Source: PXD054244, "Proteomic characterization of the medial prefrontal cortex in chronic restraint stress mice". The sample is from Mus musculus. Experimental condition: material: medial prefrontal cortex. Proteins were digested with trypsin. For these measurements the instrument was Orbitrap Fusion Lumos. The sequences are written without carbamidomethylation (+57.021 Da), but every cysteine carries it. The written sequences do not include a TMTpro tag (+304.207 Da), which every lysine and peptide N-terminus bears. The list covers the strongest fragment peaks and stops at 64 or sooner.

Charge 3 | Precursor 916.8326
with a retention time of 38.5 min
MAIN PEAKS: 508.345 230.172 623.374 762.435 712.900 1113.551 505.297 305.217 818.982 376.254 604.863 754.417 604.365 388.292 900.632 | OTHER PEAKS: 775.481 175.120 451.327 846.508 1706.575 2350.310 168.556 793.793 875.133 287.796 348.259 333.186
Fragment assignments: 451.33 y1+ +K, 508.35 y2+ +G, 376.25 b1+ +A, 505.30 b2+ +E, 604.37 b3+ +V, 604.86 b6++ +GKD, 712.90 b8++ +ES, 762.44 b9++ +V, 818.98 b10++ +I, 348.26 a1+, 305.22 tag ion
ID: AEVGKDESVITEEMNGK
Confidence in the match: fairly high, 90%
Calculated mass: 2747.4833 Da | Explained intensity: 50% | Protein's organism: Mus musculus | Measured neutral mass: 2747.476 Da